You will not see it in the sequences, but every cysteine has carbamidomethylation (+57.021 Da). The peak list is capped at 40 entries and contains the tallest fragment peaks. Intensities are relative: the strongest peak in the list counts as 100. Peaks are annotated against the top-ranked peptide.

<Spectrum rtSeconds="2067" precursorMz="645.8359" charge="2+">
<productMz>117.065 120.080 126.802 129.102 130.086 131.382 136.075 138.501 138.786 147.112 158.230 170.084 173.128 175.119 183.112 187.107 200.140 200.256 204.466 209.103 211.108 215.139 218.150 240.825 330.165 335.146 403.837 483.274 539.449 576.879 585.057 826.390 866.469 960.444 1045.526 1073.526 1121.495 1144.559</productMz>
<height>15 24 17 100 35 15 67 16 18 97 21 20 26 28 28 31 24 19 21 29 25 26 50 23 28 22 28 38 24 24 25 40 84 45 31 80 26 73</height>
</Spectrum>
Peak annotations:
147.112	y1 +K
218.150	y2 +A
866.469	y7
483.274	y8(2+) +V
211.108	b2 +(pyro)-QV
960.444	b8
1073.526	b9 +I
1144.559	b10 +A
129.102	y1-H2O
130.086	y1-NH3
200.140	y2-H2O
183.112	a2
1045.526	a9
187.107	internal-VS
136.075	imm(Y)
Match: (pyro)-QVDVSYREIAK, 99%
PTMs: cyclisation to pyroglutamate on the N-terminus | Formula: C57H91N15O19 | Intensity explained: 60% | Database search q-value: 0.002 | Protein match: Cell shape-determining protein MreB (mreB, A5FJX8) | Protein positions: 239-249 | Protein's organism: Flavobacterium johnsoniae

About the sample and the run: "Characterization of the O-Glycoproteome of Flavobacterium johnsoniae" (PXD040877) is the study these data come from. The specimen is from Flavobacterium johnsoniae UW101. Recorded for this sample: strain: UW101; extract: SDS-PAGE gel bands, trypsin digest. The proteins underwent trypsin digestion. The mass spectrometer was Orbitrap Fusion Lumos.